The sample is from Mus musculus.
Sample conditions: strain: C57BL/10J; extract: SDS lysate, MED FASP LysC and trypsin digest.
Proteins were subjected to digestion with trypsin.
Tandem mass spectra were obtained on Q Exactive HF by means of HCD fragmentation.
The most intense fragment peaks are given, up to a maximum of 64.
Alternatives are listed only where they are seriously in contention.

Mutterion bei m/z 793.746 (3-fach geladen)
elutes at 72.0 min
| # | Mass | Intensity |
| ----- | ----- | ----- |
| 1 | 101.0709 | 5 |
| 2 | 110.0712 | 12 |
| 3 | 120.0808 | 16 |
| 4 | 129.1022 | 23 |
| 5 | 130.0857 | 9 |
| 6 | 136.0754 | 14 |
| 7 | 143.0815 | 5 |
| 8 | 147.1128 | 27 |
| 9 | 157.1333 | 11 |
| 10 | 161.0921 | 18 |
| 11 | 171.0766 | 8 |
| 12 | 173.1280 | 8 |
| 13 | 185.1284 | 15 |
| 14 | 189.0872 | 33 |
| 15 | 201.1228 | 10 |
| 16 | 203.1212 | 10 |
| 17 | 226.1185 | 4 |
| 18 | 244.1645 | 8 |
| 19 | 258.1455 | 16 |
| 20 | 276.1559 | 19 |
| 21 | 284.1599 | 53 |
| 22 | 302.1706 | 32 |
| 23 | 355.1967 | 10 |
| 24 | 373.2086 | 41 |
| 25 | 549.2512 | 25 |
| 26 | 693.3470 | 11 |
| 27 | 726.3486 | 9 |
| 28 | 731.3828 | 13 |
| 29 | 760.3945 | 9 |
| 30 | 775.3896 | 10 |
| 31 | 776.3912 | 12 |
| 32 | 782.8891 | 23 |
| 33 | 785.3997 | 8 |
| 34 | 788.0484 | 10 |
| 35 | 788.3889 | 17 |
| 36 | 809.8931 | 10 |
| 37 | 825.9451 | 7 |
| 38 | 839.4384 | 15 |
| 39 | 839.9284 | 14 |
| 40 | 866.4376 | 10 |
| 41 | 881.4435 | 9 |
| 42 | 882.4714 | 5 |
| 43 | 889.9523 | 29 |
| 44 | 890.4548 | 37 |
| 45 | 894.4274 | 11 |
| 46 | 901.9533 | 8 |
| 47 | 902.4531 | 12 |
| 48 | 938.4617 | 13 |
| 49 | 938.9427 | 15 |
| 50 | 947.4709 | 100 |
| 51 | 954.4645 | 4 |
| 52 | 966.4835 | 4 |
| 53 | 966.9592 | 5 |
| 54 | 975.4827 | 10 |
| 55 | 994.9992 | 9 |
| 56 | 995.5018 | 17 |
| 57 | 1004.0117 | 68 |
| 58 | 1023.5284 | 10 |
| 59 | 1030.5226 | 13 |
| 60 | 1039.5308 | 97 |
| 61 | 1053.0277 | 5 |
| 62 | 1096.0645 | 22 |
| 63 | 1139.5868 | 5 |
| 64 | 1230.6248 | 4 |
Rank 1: TSIAIDTIINQKRFNDGTDEK [99%]
Molecular formula: C101H167N29O37; Calculated monoisotopic mass: 2378.2078 Da; Intensity explained: 75%; Species: Mus musculus; Measured neutral mass: 2378.216 Da; Residues the ladder does not order: N10-D16, G17-D19
Peaks accounted for: 947.4709 = y16++; 1039.5308 = y18++; 1004.0117 = y17++; 284.1599 = b3-H2O; 373.2086 = b4; 890.4548 = y15++ 13C; 189.0872 = b2; 302.1706 = b3; 889.9523 = y15++; 147.1128 = y1; 549.2512 = y5; 129.1022 = y1-H2O; 782.8891 = y13++; 1096.0645 = y19++; 276.1559 = y2; 161.0921 = a2; 995.5018 = y17-NH3++; 258.1455 = y2-H2O; 120.0808 = imm F; 839.4384 = y14++; 185.1284 = internal IA; 938.4617 = y16-H2O++; 1030.5226 = y18-H2O++; 157.1333 = internal IA-CO; 201.1228 = internal SI; 355.1967 = b4-H2O; 881.4435 = y15-NH3++; 994.9992 = y17-H2O++; 726.3486 = y12++; 130.0857 = y1-NH3; 171.0766 = b2-H2O; 173.1280 = internal SI-CO; 1139.5868 = y20++; 101.0709 = imm Q